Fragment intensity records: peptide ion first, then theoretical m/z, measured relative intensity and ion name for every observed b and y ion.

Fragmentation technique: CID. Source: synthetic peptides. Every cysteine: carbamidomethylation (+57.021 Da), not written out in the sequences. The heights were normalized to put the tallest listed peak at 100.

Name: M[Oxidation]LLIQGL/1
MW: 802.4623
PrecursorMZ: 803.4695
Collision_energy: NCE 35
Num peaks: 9
261.127 30 b(2)
317.182 12 y(3)
374.211 95 b(3)
430.266 23 y(4)
487.295 90 b(4)
543.350 16 y(5)
615.353 100 b(5)
656.434 2 y(6)
672.375 40 b(6)

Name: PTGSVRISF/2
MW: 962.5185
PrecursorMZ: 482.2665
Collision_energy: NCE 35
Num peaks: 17
166.086 8 y(1)
199.108 22 b(2)
253.118 6 y(2)
299.669 3 b(6)^2
343.161 6 b(4)
356.211 8 b(7)^2
399.727 31 b(8)^2
433.740 2 y(8)^2
442.230 3 b(5)
522.303 11 y(4)
598.331 6 b(6)
621.372 10 y(5)
708.404 8 y(6)
711.415 7 b(7)
765.425 100 y(7)
798.447 8 b(8)
866.473 30 y(8)

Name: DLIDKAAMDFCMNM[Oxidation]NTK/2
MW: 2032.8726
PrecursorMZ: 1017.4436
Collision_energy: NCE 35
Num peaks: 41
342.202 6 b(3)
362.203 3 y(3)
429.723 3 b(8)^2
457.229 6 b(4)
509.239 6 y(4)
531.214 9 y(8)^2
560.771 3 b(10)^2
585.324 18 b(5)
623.282 12 y(5)
640.786 6 b(11)^2
654.248 6 y(10)^2
656.361 30 b(6)
689.767 9 y(11)^2
706.306 6 b(12)^2
725.285 12 y(12)^2
727.398 24 b(7)
754.322 18 y(6)
763.328 3 b(13)^2
789.333 64 y(13)^2
836.846 18 b(14)^2
846.846 33 y(14)^2
858.439 33 b(8)
893.867 6 b(15)^2
903.388 30 y(15)^2
914.353 30 y(7)
944.391 12 b(16)^2
959.930 39 y(16)^2
973.466 100 b(9)
1061.421 73 y(8)
1120.534 15 b(10)
1176.448 45 y(9)
1280.565 24 b(11)
1307.489 48 y(10)
1378.526 55 y(11)
1411.605 12 b(12)
1449.563 55 y(12)
1525.648 3 b(13)
1577.658 6 y(13)
1672.684 6 b(14)
1692.685 6 y(14)
1786.727 6 b(15)

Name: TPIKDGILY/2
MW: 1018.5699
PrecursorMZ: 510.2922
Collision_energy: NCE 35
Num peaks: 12
182.081 33 y(1)
199.108 2 b(2)
295.165 12 y(2)
312.192 2 b(3)
363.213 66 b(7)^2
411.242 2 y(7)^2
419.755 100 b(8)^2
459.768 14 y(8)^2
708.393 4 y(6)
725.419 19 b(7)
821.477 7 y(7)
838.503 49 b(8)

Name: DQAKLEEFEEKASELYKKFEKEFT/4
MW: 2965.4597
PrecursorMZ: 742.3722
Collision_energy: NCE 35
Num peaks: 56
244.093 7 b(2)
267.134 4 y(2)
315.130 6 b(3)
443.225 3 b(4)
464.742 10 y(7)^2
516.936 1 y(12)^3
524.271 6 y(4)
528.790 7 y(8)^2
540.615 1 y(13)^3
545.756 1 b(9)^2
556.309 6 b(5)
583.284 7 b(15)^3
610.278 4 b(10)^2
626.328 9 y(15)^3
637.639 1 b(16)^3
653.314 9 y(5)
666.864 26 y(10)^2
669.342 7 y(16)^3
674.325 7 b(11)^2
680.337 10 b(17)^3
685.352 12 b(6)
709.844 100 b(12)^2
718.365 24 y(17)^3
723.035 53 b(18)^3
731.385 4 y(11)^2
753.360 3 b(13)^2
761.379 10 y(18)^3
772.058 12 b(19)^3
774.901 12 y(12)^2
800.383 22 y(6)
804.393 7 y(19)^3
810.419 40 y(13)^2
814.394 31 b(7)
815.072 19 b(20)^3
817.881 6 b(14)^2
842.088 50 y(20)^3
857.771 24 b(21)^3
874.423 26 b(15)^2
884.786 43 y(21)^3
900.785 35 b(22)^3
908.465 79 y(22)^3
928.477 22 y(7)
938.988 12 y(15)^2
949.808 22 b(23)^3
951.152 10 y(23)^3
955.955 16 b(16)^2
961.463 9 b(8)
1003.509 10 y(16)^2
1020.002 9 b(17)^2
1056.572 6 y(8)
1077.044 3 y(17)^2
1090.505 12 b(9)
1141.565 4 y(18)^2
1206.086 4 y(19)^2
1219.636 12 y(9)
1222.105 1 b(20)^2

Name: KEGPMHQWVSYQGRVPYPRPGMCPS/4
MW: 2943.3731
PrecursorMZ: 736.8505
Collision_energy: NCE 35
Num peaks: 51
258.145 2 b(2)
332.157 1 b(8)^3
340.663 2 b(6)^2
363.133 2 y(3)
404.692 9 b(7)^2
451.205 1 y(8)^2
494.174 1 y(4)
497.732 15 b(8)^2
534.594 3 y(14)^3
543.260 2 b(5)
547.266 25 b(9)^2
551.195 3 y(5)
562.272 3 b(14)^3
581.263 3 y(10)^2
590.782 6 b(10)^2
595.295 6 b(15)^3
627.646 3 b(16)^3
648.248 4 y(6)
672.314 5 b(11)^2
680.318 19 b(6)
682.000 13 b(17)^3
708.847 7 y(12)^2
713.008 3 y(18)^3
714.351 3 b(18)^3
766.385 5 b(19)^3
798.736 1 b(20)^3
801.387 18 y(14)^2
804.349 4 y(7)
808.377 4 b(7)
817.743 1 b(21)^3
845.061 1 y(21)^3
861.423 11 b(22)^3
877.412 2 y(22)^3
882.919 18 y(15)^2
892.438 4 b(15)^2
896.419 22 y(23)^3
901.402 7 y(8)
914.767 73 b(23)^3
926.435 100 y(16)^2
939.433 58 y(24)^3
940.965 16 b(16)^2
947.117 2 b(24)^3
975.969 51 y(17)^2
994.456 3 b(8)
1022.497 3 b(17)^2
1069.009 30 y(18)^2
1071.023 6 b(18)^2
1093.525 1 b(9)
1133.038 8 y(19)^2
1161.518 4 y(10)
1201.568 1 y(20)^2

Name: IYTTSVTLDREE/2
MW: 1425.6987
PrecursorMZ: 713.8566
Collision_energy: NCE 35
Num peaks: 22
277.103 14 y(2)
378.202 8 b(3)
433.204 19 y(3)
479.250 2 b(4)
525.259 2 y(9)^2
548.231 61 y(4)
566.282 18 b(5)
575.783 17 y(10)^2
640.330 97 b(11)^2
657.315 7 y(11)^2
661.315 35 y(5)
665.350 17 b(6)
762.363 100 y(6)
766.398 4 b(7)
861.431 47 y(7)
879.482 5 b(8)
948.463 27 y(8)
994.509 9 b(9)
1049.511 19 y(9)
1150.559 77 y(10)
1279.653 10 b(11)
1313.622 2 y(11)

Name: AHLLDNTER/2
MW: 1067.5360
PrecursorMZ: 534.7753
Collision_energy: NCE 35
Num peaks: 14
175.119 2 y(1)
209.103 45 b(2)
304.162 7 y(2)
322.187 43 b(3)
405.209 2 y(3)
435.271 10 b(4)
499.257 24 y(8)^2
519.252 15 y(4)
550.298 8 b(5)
634.279 28 y(5)
664.341 1 b(6)
747.363 69 y(6)
860.447 100 y(7)
894.432 3 b(8)

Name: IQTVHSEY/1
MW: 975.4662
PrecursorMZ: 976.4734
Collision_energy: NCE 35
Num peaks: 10
343.198 2 b(3)
398.156 1 y(3)
442.266 3 b(4)
535.215 89 y(4)
579.325 62 b(5)
634.283 13 y(5)
666.357 46 b(6)
735.331 38 y(6)
795.400 100 b(7)
863.389 2 y(7)

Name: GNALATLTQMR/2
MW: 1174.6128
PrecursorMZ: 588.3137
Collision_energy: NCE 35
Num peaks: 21
172.072 3 b(2)
175.119 3 y(1)
243.109 21 b(3)
306.159 35 y(2)
356.193 21 b(4)
410.721 23 y(7)^2
427.230 28 b(5)
434.218 41 y(3)
467.263 3 y(8)^2
502.781 9 y(9)^2
528.278 12 b(6)
535.266 100 y(4)
641.362 21 b(7)
648.350 39 y(5)
742.409 18 b(8)
749.397 99 y(6)
820.435 92 y(7)
870.468 24 b(9)
933.519 22 y(8)
1001.508 12 b(10)
1004.556 4 y(9)

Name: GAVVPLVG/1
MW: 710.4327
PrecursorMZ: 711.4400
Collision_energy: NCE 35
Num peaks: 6
327.203 3 b(4)
385.245 65 y(4)
484.313 5 y(5)
537.340 15 b(6)
583.381 1 y(6)
636.408 100 b(7)

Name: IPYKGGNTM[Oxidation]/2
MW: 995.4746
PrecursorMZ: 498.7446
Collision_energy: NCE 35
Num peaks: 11
166.053 2 y(1)
211.144 3 b(2)
267.101 2 y(2)
374.207 1 b(3)
393.676 2 y(7)^2
442.203 100 y(8)^2
623.282 4 y(6)
730.388 2 b(7)
786.345 14 y(7)
831.436 5 b(8)
883.398 10 y(8)